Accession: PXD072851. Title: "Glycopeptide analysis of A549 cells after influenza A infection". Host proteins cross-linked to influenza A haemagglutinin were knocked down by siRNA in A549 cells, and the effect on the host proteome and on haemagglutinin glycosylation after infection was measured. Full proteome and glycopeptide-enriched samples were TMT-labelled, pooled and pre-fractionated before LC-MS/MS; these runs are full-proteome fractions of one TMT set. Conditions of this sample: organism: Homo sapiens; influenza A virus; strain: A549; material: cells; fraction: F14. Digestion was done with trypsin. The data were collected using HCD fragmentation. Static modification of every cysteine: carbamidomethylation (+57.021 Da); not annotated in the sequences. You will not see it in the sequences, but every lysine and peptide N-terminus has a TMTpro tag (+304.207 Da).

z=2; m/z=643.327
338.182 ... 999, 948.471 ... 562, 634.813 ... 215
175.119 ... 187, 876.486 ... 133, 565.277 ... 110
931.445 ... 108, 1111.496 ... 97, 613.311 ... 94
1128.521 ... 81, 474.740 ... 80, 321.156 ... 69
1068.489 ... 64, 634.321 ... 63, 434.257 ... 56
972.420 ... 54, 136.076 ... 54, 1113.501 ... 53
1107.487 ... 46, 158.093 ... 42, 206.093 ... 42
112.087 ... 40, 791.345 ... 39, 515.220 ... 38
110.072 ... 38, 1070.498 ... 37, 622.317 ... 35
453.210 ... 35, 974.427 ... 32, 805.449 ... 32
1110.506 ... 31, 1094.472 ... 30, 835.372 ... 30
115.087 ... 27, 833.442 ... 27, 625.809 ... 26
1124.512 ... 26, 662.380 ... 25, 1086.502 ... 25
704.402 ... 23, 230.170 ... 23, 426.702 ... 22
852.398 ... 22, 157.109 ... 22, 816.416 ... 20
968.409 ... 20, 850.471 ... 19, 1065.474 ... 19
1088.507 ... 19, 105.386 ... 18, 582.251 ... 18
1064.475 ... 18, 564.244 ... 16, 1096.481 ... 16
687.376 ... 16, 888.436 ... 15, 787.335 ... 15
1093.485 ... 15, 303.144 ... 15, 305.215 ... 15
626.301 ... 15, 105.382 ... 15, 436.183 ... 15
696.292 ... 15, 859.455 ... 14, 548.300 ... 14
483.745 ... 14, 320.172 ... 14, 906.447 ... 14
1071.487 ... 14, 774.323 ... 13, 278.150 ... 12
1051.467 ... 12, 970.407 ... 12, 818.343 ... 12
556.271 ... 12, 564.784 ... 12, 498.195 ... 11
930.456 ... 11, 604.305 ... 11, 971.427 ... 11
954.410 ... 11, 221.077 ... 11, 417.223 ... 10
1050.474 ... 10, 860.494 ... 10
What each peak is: 175.119 = y1 +R, 338.182 = y2 +Y, 453.210 = y3 +D, 582.251 = y4 +E, 852.398 = y6 +NR, 426.702 = y6^2, 434.257 = b1 +E, 548.300 = b2 +N, 704.402 = b3 +R, 833.442 = b4 +E, 417.223 = b4^2, 948.471 = b5 +D, 474.740 = b5^2, 556.271 = b6^2 +Y, 157.109 = y1-H2O, 158.093 = y1-NH3, 320.172 = y2-H2O, 321.156 = y2-NH3, 436.183 = y3-NH3, 564.244 = y4-H2O, 835.372 = y6-NH3, 687.376 = b3-NH3, 816.416 = b4-NH3, 930.456 = b5-H2O, 931.445 = b5-NH3, 805.449 = a4, 634.321 = p-H2O^2, 634.813 = p-NH3^2, 515.220 = int. NRED, 112.087 = immonium R-NH3, 136.076 = immonium Y, 305.215 = cleaved tag
Peptide candidates:
#1 ENREDYR (0.99)
Formula: C47[13C]7H85N15[15N]2O19 | Protein: Stress-induced-phosphoprotein 1 (STIP1, P31948) | Position in protein: 291-297 | Species: Homo sapiens | Measured neutral mass: 1284.639 Da | Residues the ladder does not order: none